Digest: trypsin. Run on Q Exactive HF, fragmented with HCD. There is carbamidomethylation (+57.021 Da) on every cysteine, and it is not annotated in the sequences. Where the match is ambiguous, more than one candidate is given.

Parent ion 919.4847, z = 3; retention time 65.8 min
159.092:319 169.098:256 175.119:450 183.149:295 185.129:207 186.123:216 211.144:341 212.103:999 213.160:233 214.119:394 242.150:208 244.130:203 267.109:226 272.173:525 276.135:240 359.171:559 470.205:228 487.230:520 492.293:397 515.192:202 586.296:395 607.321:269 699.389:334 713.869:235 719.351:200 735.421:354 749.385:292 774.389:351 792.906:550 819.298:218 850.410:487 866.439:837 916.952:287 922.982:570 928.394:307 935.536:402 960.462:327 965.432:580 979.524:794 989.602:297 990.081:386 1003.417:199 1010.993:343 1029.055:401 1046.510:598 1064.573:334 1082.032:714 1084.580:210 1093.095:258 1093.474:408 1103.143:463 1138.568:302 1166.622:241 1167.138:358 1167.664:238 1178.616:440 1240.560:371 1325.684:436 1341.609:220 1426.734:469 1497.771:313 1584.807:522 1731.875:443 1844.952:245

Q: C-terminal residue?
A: Arginine, R.

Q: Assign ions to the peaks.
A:
m/z 175.119: y1 +R
m/z 492.293: y4 +FVA
m/z 607.321: y5 +D
m/z 735.421: y6 +K
m/z 935.536: y8 +TV
m/z 1064.573: y9 +E
m/z 1178.616: y10 +N
m/z 1325.684: y11 +F
m/z 1426.734: y12 +T
m/z 713.869: y12++
m/z 1497.771: y13 +A
m/z 749.385: y13++
m/z 1584.807: y14 +S
m/z 792.906: y14++
m/z 1731.875: y15 +F
m/z 866.439: y15++
m/z 1844.952: y16 +L
m/z 922.982: y16++
m/z 979.524: y17++ +L
m/z 1029.055: y18++ +V
m/z 1093.095: y19++ +Q
m/z 1166.622: y20++ +F
m/z 214.119: b2 +VN
m/z 1084.580: y19-NH3++
m/z 186.123: a2
m/z 212.103: int(NP)
m/z 213.160: int(VL)
m/z 244.130: int(KD)
m/z 276.135: int(FQ)
m/z 359.171: int(PNF)
m/z 487.230: int(PNFQ)
m/z 586.296: int(PNFQV)

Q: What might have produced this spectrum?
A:
1. VNPNFQVLLFSATFNETVKDFVAR (99%)

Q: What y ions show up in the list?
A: y1, y4, y5, y6, y8, y9, y10, y11, y12, y13, y14, y15, y16, y17, y18, y19 and y20.